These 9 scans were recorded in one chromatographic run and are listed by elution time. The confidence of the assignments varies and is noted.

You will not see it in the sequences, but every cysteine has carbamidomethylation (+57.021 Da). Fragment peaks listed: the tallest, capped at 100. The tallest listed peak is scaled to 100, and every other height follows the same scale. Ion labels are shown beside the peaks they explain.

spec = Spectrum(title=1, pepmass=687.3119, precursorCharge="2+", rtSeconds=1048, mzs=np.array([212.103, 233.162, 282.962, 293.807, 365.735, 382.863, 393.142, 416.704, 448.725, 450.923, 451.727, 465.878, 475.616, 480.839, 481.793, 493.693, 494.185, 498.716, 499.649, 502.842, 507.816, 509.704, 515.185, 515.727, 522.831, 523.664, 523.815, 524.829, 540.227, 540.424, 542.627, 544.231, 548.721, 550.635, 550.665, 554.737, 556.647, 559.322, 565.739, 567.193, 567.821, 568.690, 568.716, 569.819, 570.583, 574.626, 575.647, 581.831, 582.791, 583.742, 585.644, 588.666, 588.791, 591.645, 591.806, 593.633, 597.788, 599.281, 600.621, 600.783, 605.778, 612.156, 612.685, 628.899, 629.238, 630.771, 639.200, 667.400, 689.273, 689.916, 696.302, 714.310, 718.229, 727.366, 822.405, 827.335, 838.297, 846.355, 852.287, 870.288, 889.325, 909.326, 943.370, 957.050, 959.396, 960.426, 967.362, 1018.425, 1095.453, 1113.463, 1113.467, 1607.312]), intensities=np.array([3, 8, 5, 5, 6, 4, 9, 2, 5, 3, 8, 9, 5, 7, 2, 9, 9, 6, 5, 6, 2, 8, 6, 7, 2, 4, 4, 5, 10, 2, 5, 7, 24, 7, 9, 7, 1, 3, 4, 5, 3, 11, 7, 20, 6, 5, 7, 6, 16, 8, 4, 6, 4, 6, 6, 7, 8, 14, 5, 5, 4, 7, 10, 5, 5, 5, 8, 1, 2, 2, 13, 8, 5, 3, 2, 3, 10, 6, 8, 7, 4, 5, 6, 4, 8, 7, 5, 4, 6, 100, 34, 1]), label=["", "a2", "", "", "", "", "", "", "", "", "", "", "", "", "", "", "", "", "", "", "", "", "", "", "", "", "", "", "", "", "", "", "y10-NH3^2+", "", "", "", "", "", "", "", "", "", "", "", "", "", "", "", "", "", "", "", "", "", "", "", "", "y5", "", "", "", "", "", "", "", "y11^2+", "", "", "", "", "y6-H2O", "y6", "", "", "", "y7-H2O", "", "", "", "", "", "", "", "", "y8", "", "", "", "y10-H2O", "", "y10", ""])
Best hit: IFPGNMDNNSHK - 0.90
Chemical formula: C58H88N18O19S | Monoisotopic mass: 1372.6194 Da | Precursor mass error: -7.4 ppm | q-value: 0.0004 | Source protein: Lactadherin (MFGE8, Q95114)

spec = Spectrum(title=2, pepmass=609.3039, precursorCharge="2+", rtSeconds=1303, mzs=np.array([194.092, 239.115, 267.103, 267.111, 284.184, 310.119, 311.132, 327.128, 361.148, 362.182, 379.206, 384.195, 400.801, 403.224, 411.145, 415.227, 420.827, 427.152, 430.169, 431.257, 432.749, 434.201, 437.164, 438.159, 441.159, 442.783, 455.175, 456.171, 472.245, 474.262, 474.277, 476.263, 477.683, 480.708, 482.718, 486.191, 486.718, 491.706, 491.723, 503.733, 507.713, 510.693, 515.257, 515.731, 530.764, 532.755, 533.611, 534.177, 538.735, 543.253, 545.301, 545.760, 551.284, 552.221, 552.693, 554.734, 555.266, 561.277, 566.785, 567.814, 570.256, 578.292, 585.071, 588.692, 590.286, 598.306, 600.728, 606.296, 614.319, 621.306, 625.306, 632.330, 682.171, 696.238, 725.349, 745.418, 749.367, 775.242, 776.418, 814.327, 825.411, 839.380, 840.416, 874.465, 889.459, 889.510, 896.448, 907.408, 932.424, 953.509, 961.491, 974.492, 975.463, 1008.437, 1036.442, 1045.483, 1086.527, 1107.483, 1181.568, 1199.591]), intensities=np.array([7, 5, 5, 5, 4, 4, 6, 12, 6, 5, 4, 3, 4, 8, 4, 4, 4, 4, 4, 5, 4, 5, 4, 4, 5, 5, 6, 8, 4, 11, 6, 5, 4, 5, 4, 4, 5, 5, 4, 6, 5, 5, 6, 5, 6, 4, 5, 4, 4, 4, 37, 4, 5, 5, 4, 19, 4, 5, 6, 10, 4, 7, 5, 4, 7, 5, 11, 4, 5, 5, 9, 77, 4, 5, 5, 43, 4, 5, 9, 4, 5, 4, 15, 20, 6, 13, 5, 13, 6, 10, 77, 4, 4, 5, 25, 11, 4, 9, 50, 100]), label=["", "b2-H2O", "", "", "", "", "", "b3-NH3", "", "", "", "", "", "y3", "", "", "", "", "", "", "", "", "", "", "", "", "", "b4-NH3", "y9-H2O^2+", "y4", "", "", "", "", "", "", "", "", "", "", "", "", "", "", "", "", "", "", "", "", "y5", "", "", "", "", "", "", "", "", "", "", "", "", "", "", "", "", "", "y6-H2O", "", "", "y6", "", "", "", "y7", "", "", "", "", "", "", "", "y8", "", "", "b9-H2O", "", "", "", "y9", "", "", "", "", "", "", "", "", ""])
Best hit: QQSELSAAVER - 0.99
Chemical formula: C49H84N16O20 | Monoisotopic mass: 1216.6048 Da | Precursor mass error: -9.5 ppm | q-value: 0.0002

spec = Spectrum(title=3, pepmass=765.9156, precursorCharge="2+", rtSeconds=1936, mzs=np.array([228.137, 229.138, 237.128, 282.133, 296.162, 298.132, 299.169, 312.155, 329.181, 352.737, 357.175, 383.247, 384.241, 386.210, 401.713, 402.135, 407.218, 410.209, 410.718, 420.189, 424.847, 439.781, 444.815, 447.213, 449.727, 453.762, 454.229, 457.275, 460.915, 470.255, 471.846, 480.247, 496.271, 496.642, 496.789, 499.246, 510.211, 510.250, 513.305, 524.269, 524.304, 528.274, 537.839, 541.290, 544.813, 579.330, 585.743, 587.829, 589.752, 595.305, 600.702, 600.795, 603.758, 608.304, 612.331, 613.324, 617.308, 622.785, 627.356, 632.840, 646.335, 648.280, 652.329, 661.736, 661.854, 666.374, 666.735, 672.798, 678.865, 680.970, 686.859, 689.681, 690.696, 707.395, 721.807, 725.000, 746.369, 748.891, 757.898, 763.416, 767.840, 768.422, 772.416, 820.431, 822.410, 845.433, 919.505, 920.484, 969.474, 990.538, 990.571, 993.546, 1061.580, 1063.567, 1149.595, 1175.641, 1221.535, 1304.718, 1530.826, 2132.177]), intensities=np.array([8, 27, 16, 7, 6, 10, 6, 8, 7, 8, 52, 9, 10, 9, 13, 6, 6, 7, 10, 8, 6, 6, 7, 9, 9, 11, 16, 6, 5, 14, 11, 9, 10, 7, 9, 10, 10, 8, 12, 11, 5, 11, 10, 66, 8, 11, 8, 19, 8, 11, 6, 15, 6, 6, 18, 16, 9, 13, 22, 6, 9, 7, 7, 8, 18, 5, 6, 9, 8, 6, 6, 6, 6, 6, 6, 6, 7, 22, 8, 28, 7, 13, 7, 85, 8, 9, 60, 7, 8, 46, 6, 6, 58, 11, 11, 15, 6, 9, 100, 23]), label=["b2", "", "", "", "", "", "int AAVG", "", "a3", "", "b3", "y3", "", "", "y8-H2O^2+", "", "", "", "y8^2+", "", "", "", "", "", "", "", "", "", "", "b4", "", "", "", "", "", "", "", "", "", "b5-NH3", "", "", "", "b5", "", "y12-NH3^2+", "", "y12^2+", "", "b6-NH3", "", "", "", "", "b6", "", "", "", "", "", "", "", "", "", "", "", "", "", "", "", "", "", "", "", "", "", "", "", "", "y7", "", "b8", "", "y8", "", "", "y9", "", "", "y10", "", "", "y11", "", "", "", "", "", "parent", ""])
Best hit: NLELAAVGGSHVHVK - 0.99
Chemical formula: C67H111N21O20 | Monoisotopic mass: 1529.8314 Da | Precursor mass error: -9.6 ppm | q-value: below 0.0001 | Source protein: Enoyl-[acyl-carrier-protein] reductase, mitochondrial (MECR, Q7YS70)

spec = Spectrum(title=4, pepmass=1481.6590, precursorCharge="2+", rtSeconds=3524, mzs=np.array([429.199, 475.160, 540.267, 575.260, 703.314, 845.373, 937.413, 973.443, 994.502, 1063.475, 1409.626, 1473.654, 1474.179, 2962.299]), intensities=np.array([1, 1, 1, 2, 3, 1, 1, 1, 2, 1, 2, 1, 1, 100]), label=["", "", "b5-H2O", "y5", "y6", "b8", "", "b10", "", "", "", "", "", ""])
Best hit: LSVEESEAAGDGVETEVAQGATEQSPEDK - 0.60

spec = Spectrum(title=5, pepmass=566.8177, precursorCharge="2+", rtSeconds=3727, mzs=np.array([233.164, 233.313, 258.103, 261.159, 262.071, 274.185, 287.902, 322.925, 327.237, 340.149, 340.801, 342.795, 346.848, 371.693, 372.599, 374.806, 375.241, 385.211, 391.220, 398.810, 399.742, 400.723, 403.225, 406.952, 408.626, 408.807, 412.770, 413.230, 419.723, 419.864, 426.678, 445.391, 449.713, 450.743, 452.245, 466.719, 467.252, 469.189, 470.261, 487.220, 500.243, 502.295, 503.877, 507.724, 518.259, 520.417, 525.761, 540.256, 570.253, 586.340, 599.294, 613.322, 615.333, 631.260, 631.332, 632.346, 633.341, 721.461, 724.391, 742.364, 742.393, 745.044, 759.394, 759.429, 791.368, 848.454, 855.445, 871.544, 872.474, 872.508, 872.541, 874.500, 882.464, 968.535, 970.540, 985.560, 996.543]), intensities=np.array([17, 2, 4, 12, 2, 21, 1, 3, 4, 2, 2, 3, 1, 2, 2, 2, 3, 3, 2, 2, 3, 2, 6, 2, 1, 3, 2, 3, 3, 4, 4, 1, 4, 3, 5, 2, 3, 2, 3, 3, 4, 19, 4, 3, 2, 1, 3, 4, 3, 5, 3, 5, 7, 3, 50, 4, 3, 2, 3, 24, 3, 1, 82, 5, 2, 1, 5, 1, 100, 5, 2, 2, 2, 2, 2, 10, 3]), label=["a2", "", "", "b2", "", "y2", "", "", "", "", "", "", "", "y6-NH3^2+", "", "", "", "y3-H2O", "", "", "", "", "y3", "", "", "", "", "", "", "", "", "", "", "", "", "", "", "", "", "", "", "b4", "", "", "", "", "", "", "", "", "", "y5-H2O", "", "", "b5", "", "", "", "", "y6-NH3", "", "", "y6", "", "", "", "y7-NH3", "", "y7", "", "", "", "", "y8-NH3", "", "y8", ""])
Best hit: FLLQEVEVR - 0.99
Chemical formula: C52H85N13O15 | Monoisotopic mass: 1131.6288 Da | Precursor mass error: -7.0 ppm | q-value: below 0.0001 | Source protein: Zinc finger CCCH-type containing, antiviral 1 like (ZC3HAV1L, A0A3Q1M007)

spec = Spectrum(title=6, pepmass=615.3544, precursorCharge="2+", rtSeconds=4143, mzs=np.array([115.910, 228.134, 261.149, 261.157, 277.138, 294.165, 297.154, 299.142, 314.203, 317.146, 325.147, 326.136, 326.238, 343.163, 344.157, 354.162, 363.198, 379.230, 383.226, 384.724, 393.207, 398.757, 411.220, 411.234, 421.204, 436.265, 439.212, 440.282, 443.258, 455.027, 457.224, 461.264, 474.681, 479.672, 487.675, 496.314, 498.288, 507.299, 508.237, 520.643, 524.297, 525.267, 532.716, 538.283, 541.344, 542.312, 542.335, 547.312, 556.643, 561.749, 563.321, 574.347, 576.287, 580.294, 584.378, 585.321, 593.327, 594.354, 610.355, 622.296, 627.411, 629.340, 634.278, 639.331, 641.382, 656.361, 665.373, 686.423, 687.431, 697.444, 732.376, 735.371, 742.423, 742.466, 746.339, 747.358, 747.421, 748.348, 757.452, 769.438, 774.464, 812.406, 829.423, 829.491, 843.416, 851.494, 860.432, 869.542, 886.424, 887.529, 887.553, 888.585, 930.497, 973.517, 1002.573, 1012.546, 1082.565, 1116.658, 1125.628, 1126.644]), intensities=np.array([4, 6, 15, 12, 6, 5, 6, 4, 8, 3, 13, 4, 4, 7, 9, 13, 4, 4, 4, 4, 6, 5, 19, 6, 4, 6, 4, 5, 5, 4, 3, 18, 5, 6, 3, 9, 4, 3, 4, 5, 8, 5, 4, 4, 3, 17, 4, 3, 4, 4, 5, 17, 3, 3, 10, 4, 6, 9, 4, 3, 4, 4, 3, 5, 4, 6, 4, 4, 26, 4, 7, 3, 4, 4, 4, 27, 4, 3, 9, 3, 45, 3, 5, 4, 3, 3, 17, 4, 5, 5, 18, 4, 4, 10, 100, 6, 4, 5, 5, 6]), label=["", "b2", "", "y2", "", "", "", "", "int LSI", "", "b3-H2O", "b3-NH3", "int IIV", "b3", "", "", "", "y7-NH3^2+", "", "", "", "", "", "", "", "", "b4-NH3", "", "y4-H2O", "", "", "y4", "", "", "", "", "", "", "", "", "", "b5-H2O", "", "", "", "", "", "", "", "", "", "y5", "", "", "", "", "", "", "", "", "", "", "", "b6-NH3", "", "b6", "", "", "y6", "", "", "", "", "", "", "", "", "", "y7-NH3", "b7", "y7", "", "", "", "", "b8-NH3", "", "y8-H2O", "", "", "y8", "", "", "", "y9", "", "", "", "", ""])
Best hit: NLDLSIIVTNK - 0.99
Chemical formula: C54H96N14O18 | Monoisotopic mass: 1228.7027 Da | Precursor mass error: -6.9 ppm | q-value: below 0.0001 | Source protein: Desmoglein 2 (DSG2, A0AAA9RYG1)

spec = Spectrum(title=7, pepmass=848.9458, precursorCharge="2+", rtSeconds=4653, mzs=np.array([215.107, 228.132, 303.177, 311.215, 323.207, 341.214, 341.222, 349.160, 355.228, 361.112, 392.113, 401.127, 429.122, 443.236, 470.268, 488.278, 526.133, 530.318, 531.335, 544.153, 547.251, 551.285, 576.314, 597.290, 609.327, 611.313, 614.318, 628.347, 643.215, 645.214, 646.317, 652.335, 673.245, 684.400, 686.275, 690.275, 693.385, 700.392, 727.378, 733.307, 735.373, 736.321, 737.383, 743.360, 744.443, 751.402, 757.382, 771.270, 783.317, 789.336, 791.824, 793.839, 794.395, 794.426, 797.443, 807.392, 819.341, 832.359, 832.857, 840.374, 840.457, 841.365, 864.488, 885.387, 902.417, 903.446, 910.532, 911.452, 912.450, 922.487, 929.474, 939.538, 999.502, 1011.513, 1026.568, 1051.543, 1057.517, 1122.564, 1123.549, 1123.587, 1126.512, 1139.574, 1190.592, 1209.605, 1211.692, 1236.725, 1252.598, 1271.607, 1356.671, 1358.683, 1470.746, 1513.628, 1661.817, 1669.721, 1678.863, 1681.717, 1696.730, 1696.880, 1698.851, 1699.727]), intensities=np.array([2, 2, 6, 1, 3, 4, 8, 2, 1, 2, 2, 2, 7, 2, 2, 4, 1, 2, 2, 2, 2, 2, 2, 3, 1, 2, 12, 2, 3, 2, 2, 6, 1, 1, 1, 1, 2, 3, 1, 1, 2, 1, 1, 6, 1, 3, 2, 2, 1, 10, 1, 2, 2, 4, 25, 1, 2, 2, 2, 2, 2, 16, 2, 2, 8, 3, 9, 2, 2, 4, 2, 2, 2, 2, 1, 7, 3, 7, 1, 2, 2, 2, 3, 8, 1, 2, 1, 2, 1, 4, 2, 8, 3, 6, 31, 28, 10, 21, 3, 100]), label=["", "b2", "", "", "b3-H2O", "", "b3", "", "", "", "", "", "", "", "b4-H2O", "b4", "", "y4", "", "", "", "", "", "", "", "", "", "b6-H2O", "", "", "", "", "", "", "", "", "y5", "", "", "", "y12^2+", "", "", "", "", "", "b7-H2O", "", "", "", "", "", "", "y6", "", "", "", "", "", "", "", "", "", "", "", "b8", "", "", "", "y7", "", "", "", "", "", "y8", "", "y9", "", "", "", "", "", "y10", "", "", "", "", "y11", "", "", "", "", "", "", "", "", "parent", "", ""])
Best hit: QVIFSAEQTYELLR - 0.90
Chemical formula: C77H121N19O24 | Monoisotopic mass: 1695.8832 Da | Precursor mass error: -3.6 ppm | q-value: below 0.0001 | Source protein: Nuclear pore complex protein Nup85 (NUP85, Q3ZC98)
Likely interfering peptide: DM[Oxidation]EALNVLPPDVLTR, 2+, precursor 849.93. Ions: 700.392 [y6], 789.336 [b7], 797.443 [y7], 902.417 [b8]

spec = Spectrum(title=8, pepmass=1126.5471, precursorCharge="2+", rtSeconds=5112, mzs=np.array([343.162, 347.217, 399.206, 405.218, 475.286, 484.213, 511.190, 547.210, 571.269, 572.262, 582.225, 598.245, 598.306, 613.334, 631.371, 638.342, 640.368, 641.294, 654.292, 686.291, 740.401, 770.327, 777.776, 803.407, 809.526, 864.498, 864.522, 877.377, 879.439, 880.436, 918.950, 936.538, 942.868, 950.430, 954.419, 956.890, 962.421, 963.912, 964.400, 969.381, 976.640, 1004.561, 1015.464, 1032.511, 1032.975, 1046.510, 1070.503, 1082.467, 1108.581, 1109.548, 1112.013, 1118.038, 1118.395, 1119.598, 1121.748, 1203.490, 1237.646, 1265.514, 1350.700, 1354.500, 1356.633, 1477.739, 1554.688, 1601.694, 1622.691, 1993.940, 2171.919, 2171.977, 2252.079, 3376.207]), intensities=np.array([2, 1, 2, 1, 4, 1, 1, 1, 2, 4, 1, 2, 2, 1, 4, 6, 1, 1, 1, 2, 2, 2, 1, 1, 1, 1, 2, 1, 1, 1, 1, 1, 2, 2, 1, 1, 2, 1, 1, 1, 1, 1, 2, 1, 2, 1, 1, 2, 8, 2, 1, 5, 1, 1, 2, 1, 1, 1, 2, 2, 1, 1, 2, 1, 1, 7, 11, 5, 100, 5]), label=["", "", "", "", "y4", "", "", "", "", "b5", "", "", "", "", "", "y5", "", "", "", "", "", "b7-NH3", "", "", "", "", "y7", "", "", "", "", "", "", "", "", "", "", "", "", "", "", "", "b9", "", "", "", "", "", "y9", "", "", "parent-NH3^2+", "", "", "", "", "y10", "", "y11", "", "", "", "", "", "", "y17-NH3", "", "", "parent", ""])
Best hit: IQDTNNTDLEEDIIYQLSK - 0.90
Chemical formula: C96H154N24O38 | Monoisotopic mass: 2251.0856 Da | Precursor mass error: -2.6 ppm | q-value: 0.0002 | Source protein: WD repeat-containing protein 75 (WDR75, A0A3Q1MDP7)

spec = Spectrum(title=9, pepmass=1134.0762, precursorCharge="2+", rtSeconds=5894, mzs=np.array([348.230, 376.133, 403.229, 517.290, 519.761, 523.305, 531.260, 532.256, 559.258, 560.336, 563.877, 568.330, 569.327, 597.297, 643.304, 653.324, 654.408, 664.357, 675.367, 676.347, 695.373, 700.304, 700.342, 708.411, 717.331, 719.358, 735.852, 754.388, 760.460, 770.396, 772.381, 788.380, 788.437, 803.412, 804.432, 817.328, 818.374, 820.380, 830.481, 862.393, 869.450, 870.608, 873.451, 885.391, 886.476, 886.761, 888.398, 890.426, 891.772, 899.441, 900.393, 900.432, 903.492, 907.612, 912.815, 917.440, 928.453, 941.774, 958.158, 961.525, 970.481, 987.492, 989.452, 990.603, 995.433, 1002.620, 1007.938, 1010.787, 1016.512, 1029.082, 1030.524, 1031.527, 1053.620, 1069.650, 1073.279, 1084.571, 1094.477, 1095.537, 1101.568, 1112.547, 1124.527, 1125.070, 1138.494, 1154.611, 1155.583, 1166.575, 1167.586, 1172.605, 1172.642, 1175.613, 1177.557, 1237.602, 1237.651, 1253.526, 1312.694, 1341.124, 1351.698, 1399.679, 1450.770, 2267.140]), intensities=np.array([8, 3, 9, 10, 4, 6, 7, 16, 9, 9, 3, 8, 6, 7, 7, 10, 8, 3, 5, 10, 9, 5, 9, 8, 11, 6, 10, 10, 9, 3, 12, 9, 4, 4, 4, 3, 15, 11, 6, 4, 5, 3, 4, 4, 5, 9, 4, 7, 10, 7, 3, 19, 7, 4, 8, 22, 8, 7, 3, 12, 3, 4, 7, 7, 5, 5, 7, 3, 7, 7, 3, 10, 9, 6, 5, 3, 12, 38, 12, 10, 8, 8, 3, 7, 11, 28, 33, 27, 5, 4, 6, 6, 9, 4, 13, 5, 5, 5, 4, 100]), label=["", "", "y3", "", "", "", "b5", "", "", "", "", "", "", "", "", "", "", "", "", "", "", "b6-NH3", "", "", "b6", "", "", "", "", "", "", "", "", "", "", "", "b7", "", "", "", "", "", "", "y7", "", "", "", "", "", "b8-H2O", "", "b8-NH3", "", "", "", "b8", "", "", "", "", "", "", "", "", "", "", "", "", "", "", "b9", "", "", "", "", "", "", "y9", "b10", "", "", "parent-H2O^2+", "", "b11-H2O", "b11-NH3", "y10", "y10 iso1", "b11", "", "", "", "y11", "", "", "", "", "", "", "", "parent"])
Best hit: AQM[Oxidation]ALWTVLAAPLFM[Oxidation]STDLR - 0.90
Chemical formula: C102H163N25O29S2 | Monoisotopic mass: 2266.1490 Da | Precursor mass error: -4.9 ppm | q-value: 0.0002 | Source protein: Alpha-N-acetylgalactosaminidase (NAGA, Q58DH9)

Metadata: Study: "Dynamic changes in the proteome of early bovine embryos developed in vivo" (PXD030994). Material from Bos taurus was analysed. Sample conditions: strain: Holstein (donor dams); material: pooled embryos; setting: developed in vivo; time: blastocyst. Cleavage enzyme: trypsin. The peptides were measured on timsTOF Pro.